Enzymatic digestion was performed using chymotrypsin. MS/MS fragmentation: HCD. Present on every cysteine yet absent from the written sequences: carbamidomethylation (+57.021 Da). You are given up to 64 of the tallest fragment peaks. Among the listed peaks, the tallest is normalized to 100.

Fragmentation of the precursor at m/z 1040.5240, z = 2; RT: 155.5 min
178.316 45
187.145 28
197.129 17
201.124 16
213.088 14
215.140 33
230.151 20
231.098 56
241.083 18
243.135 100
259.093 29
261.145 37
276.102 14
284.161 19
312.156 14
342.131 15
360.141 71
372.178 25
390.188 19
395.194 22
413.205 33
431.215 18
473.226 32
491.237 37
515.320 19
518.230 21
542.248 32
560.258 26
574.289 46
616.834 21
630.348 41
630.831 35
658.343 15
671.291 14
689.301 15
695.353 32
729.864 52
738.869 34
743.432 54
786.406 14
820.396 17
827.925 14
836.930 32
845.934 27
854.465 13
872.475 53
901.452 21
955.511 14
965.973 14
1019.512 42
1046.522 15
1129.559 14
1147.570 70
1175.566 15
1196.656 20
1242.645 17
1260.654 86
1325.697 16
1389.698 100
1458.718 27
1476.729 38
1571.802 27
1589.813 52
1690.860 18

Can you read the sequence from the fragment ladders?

With a charge of 2+, the precursor at m/z 1040.5240 amounts to 2079.033 Da as a neutral molecule.

Starting from water plus a proton (19.018), the y series reads from the C-terminus:
y2 261.145: +242.127 = possibly E + L/I, or K + N
y3 390.188: +129.043 = E
y4 491.237: +101.049 = T
y? 820.396: +329.159 = unidentified residues
Whole peptide (MH+) minus the last y ion: 1259.64 = unidentified residues

b ions read from the N-terminal end; the starting point is a proton (1.007):
b2 215.140: +214.133 = possibly L/I + T
b? 515.320: +300.180 = unidentified residues
b? 630.348: +115.028 = D
b? 743.432: +113.084 = L/I
b? 872.475: +129.043 = E
b? 1019.512: +147.037 = M(+15.99)
b? 1147.570: +128.058 = Q
b? 1260.654: +113.084 = L/I
b? 1389.698: +129.044 = E
b? 1476.729: +87.031 = S
b? 1589.813: +113.084 = L/I
b? 1690.860: +101.047 = T
Subtracting water and the last b ion from MH+: 371.17 = unidentified residues

So far the sequence reads (214.133 Da)(300.180 Da)DLEM(ox)QLESLTE(242.127 Da), with masses in place of the unread parts. Leu and Ile weigh the same, so both are written L.

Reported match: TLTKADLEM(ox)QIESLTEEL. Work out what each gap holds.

Gap 214.133 -> TL (214.132)
Gap 300.180 -> TKA (300.180)
Gap 242.127 -> EL (242.127)
The whole peptide comes to 2079.029 Da, against 2079.033 measured.

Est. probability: 99%
Peak assignments: 187.145 (a2), 197.129 (b2-H2O), 201.124 (int(SL)), 213.088 (int(TE-H2O)), 215.140 (b2), 230.151 (int(TK)), 231.098 (int(TE)), 241.083 (int(EE-H2O)), 243.135 (y2-H2O), 259.093 (int(EE)), 261.145 (y2), 276.102 (int(M(ox)Q)), 342.131 (int(TEE-H2O)), 360.141 (int(TEE)), 372.178 (y3-H2O), 390.188 (y3), 431.215 (int(ESLT)), 473.226 (y4-H2O), 491.237 (y4), 515.320 (b5), 518.230 (int(LEM(ox)Q)), 574.289 (b10 2+), 630.348 (b6), 630.831 (b11 2+), 695.353 (b12 2+), 729.864 (b13-H2O 2+), 738.869 (b13 2+), 743.432 (b7), 786.406 (b14-H2O 2+), 820.396 (y7), 836.930 (b15-H2O 2+), 845.934 (b15 2+), 854.465 (b8-H2O), 872.475 (b8), 901.452 (b16-H2O 2+), 955.511 (b9-CH4SO), 965.973 (b17-H2O 2+), 1019.512 (b9), 1129.559 (b10-H2O), 1147.570 (b10), 1196.656 (b11-CH4SO), 1242.645 (b11-H2O), 1260.654 (b11), 1325.697 (b12-CH4SO), 1389.698 (b12), 1458.718 (b13-H2O), 1476.729 (b13), 1571.802 (b14-H2O), 1589.813 (b14), 1690.860 (b15)